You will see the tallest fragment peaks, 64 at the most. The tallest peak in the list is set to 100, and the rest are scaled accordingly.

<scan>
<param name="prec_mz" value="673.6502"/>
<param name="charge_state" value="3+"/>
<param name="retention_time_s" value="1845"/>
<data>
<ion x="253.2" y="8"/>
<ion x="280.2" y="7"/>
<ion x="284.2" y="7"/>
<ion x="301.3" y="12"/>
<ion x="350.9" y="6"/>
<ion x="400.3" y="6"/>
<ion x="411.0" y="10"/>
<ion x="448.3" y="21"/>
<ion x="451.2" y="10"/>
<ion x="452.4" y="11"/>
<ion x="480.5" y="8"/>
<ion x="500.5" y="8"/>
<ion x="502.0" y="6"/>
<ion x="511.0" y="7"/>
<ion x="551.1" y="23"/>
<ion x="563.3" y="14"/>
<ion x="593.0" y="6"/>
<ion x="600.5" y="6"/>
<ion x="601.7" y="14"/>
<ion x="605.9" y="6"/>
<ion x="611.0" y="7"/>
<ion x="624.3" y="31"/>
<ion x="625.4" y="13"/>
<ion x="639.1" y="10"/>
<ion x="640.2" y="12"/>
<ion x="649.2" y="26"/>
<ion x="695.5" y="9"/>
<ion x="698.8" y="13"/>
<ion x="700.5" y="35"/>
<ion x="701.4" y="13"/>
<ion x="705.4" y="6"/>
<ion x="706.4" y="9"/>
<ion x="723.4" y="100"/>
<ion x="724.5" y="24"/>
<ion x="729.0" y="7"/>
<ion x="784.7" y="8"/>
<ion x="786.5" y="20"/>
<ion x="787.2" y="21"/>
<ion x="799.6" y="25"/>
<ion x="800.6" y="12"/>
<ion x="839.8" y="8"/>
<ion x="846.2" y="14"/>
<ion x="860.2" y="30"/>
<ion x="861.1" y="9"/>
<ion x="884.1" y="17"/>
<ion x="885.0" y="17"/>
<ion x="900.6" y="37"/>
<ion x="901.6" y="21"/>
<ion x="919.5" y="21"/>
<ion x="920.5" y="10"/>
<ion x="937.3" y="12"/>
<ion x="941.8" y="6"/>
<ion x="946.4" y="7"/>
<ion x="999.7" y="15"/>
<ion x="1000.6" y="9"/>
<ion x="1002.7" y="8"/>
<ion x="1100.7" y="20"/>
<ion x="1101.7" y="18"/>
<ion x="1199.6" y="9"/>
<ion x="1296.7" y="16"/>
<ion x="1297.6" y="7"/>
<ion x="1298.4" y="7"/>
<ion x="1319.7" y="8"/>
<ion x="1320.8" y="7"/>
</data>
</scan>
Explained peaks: y3 +PGK (301.3), y4 +F (448.3), y5 +D (563.3), y6 +H (700.5), y6^2+ (350.9), y7 +V (799.6), y7^2+ (400.3), y8 +T (900.6), y9 +V (999.7), y9^2+ (500.5), y10 +T (1100.7), y10^2+ (551.1), y11 +V (1199.6), y11^2+ (600.5), y12 +P (1296.7), y12^2+ (649.2), y13^2+ +V (698.8), y15^2+ +GD (784.7), y17^2+ +AQ (884.1), y18^2+ +D (941.8), b2 +HD (253.2), b4 +AQ (452.4), b6 +GD (624.3), b7 +V (723.4), b8^2+ +P (411.0), b9 +V (919.5), b10^2+ +T (511.0), b12^2+ +VT (611.0), b13 +V (1319.7), b14^2+ +H (729.0), b15^2+ +D (786.5), b16^2+ +F (860.2), b18^2+ +PG (937.3), y3-NH3 (284.2), y12-H2O^2+ (640.2), b7-H2O (705.4), b7-NH3 (706.4), b10-H2O^2+ (502.0), a7 (695.5), b9-H2O^2+ or y8^2+ (451.2), b6 13C (625.4), y6 13C (701.4), b7 13C (724.5), y7 13C (800.6), y8 13C (901.6), b9 13C (920.5), y9 13C (1000.6), y10 13C (1101.7), y12 13C (1297.6), b13 13C (1320.8)
Best match: HDAQGDVPVTVTVHDFPGK (99%)
Elemental formula: C89H135N25O29; Precursor mass error: -28.2 ppm; Share of listed intensity explained: 85%; Cleavages seen: 15 of 18; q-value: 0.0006; Source protein: Complement C3 (C3, P01024); Organism: Homo sapiens; Neutral mass: 2017.929 Da

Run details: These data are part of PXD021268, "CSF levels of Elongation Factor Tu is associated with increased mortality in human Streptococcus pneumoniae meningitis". This one is from Homo sapiens. Sample details: material: cerebrospinal fluid; clinical group: pneumococcal meningitis; time: hospital admission, before antibiotics. The digesting enzyme was trypsin. Instrument = LTQ Orbitrap; fragmentation = CID. The fragment scans are low resolution (about ±0.5 m/z).